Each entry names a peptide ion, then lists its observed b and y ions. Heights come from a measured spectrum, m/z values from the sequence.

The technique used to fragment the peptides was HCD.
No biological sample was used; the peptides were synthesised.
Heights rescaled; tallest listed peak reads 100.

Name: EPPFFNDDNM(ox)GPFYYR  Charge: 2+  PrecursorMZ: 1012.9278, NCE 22
175.1190 26 y1
227.1026 6 b2
338.1823 67 y2
501.2456 44 y3
618.2922 2 b5
745.3668 30 y5
777.8195 20 y12²⁺
802.3882 46 y6
899.8801 100 y14²⁺
948.4065 30 y15²⁺
949.4236 13 y7
1063.4666 19 y8
1178.4935 17 y9
1293.5205 31 y10
1407.5634 91 y11
1554.6318 22 y12
1701.7002 2 y13
1798.7529 17 y14

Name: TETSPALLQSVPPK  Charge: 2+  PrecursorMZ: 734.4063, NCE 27
147.1128 16 y1
231.0975 56 b2
244.1656 12 y2
341.2183 100 y3
419.1772 12 b4
525.3213 40 y10²⁺
768.4614 24 y7
1049.6354 91 y10
1127.5942 11 b11
1136.6674 21 y11
1237.7151 61 y12

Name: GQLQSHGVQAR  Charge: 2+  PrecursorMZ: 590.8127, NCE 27
175.1190 14 y1
186.0873 84 b2
246.1561 9 y2
299.1714 36 b3
374.2146 26 y3
377.7014 8 y7²⁺
427.2299 10 b4
441.7307 36 y8²⁺
473.2831 8 y4
498.2727 100 y9²⁺
514.2620 9 b5
530.3045 69 y5
562.3020 9 y10²⁺
651.3209 25 b6
667.3634 58 y6
708.3423 11 b7
754.3954 94 y7
807.4108 12 b8
882.4540 62 y8
995.5381 45 y9
1006.5065 9 b10

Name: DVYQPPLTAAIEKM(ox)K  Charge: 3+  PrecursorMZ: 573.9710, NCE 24
215.1026 10 b2
378.1660 4 b3
506.2245 2 b4
559.3179 3 y10²⁺
607.8443 100 y11²⁺
664.3698 3 y5
671.8736 6 y12²⁺
753.4053 20 y13²⁺
1214.6813 2 y11

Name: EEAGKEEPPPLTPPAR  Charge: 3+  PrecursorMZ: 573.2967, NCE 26
220.6344 21 y4²⁺
259.0925 16 b2
271.1583 9 y5²⁺
330.1296 2 b3
343.2088 6 y3
376.2267 7 y7²⁺
424.7531 40 y8²⁺
435.6956 13 b8²⁺
440.2616 77 y4
473.2794 39 y9²⁺
484.2220 22 b9²⁺
515.2460 8 b5
532.7484 11 b10²⁺
541.3093 54 y5
589.2904 5 b11²⁺
639.8143 5 b12²⁺
644.2886 2 b6
654.3933 31 y6
694.8802 7 y13²⁺
730.3988 21 y14²⁺
751.4461 100 y7
773.3312 18 b7
848.4988 18 y8
870.3840 13 b8
945.5516 6 y9
1177.5735 3 b11
1278.6212 2 b12